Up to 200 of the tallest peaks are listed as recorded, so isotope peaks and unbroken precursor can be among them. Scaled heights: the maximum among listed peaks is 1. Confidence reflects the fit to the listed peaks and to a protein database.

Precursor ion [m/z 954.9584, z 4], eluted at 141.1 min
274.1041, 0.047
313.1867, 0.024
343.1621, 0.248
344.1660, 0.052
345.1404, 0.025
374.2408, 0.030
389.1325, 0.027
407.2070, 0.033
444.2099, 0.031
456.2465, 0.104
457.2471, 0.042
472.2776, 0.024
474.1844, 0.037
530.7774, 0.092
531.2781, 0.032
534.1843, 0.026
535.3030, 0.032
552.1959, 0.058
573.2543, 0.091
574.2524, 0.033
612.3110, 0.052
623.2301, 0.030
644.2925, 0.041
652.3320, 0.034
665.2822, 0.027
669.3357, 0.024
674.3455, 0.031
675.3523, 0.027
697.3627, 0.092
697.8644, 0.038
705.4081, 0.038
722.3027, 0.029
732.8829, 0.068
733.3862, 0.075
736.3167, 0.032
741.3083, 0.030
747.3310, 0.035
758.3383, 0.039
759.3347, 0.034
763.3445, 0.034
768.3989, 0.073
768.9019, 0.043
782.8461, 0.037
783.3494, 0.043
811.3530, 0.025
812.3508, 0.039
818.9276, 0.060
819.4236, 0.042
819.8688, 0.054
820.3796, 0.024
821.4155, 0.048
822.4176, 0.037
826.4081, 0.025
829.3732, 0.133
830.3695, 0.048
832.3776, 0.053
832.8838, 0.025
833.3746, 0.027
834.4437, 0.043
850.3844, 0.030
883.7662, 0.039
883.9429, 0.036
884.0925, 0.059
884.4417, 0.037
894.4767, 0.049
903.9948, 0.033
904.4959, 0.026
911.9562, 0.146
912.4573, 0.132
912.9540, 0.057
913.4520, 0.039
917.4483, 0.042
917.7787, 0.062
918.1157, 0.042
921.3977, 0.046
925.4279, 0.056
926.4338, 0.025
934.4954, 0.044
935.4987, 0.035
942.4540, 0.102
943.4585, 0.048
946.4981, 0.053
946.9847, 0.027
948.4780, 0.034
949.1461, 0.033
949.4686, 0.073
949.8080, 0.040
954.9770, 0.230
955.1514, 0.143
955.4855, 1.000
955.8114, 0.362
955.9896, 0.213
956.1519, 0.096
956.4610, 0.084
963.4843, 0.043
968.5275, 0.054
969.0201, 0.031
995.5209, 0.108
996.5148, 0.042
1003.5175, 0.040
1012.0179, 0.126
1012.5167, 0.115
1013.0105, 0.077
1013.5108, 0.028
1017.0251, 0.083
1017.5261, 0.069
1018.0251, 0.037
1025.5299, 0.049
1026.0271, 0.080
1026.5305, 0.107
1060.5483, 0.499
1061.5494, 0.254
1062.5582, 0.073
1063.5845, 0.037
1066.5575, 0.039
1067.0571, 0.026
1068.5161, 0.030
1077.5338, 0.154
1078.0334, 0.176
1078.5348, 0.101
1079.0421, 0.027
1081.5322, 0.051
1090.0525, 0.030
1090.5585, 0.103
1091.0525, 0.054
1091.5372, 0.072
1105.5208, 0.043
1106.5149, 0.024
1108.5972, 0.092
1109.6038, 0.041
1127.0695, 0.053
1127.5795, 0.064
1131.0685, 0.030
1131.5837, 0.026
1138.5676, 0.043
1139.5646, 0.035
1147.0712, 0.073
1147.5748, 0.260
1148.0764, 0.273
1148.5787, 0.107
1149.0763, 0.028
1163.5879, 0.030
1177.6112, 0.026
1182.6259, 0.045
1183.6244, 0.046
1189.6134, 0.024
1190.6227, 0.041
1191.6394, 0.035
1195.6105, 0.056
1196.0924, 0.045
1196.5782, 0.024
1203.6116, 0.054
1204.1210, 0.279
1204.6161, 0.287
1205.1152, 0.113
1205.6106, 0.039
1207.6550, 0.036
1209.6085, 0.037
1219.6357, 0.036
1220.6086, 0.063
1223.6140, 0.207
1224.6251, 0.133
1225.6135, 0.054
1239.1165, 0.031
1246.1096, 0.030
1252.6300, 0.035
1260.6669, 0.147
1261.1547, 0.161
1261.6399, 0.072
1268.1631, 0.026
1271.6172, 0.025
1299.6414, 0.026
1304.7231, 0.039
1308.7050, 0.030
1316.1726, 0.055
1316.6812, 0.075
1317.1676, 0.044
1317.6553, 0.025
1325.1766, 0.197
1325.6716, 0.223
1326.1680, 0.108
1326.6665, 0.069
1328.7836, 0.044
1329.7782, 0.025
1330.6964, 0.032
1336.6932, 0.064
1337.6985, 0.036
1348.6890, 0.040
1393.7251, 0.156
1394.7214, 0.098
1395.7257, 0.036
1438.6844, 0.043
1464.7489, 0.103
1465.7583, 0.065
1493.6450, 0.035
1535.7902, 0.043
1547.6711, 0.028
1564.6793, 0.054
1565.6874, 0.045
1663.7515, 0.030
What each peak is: internal-ASD 274.1041, internal-AAGL 313.1867, internal-GTDA 345.1404, internal-DGTD 389.1325, y3+ 407.2070, b5+ 474.1844, y9++ 530.7774, y9++ iso1 531.2781, y4+ 535.3030, b6+ 573.2543, b6+ iso1 574.2524, y10++ 612.3110, b7+ 644.2925, y12++ 697.3627, y12++ iso1 697.8644, y6+ 705.4081, y13++ 732.8829, y13++ iso1 733.3862, b8-NH3+ 741.3083, b8+ 758.3383, b8+ iso1 759.3347, y14++ 768.3989, y14++ iso1 768.9019, b9-H2O+ 811.3530, b9-NH3+ 812.3508, y15++ 818.9276, y15++ iso1 819.4236, b9+ 829.3732, b9+ iso1 830.3695, y7+ 834.4437, y17++ 911.9562, y17++ iso1 912.4573, y17++ iso2 912.9540, y17++ iso3 913.4520, b10-NH3+ 925.4279, b10-NH3+ iso1 926.4338, b10+ 942.4540, b10+ iso1 943.4585, y8+ 963.4843, y19++ 1012.0179, y19++ iso1 1012.5167, y19++ iso2 1013.0105, y19++ iso3 1013.5108, y9+ 1060.5483, y9+ iso1 1061.5494, y9+ iso2 1062.5582, y20++ 1077.5338, y20++ iso1 1078.0334, y20++ iso2 1078.5348, y20++ iso3 1079.0421, b11+ 1105.5208, b11+ iso1 1106.5149, y21++ 1127.0695, y21++ iso1 1127.5795, y10+ 1223.6140, y10+ iso1 1224.6251, y11+ 1336.6932, y11+ iso1 1337.6985, y12+ 1393.7251, y12+ iso1 1394.7214, y12+ iso2 1395.7257, y13+ 1464.7489, y13+ iso1 1465.7583, b15+ 1493.6450, y14+ 1535.7902, b16-NH3+ 1547.6711, b16+ 1564.6793, b16+ iso1 1565.6874, b17+ 1663.7515
Proposed sequence: AEASDVANAIYDGTDAVMLSGETAAGLYPEEAVKTMR
Probability: 0.99
Modifications: none; Elemental formula: C162H258N42O60S2; Calculated mass: 3815.7870 Da; Backbone bonds with an ion: 24 of 36; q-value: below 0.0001; Protein's organism: Staphylococcus aureus; Measured neutral mass: 3815.804 Da
Probable second peptide in the scan: NVEILNEDETTQTALQKLFGEIAER (3+), giving b3+ 343.1621, b4+ 456.2465, y6+ 674.3455, y7+ 821.4155, y8+ 934.4954

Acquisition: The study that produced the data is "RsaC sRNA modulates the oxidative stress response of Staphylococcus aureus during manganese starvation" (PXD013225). The specimen is from Staphylococcus aureus. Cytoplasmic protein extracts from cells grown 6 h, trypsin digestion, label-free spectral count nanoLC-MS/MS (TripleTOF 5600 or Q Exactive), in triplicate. Experimental condition: material: cytoplasmic proteins; method: label-free nanoLC-MS/MS. The protease here was trypsin.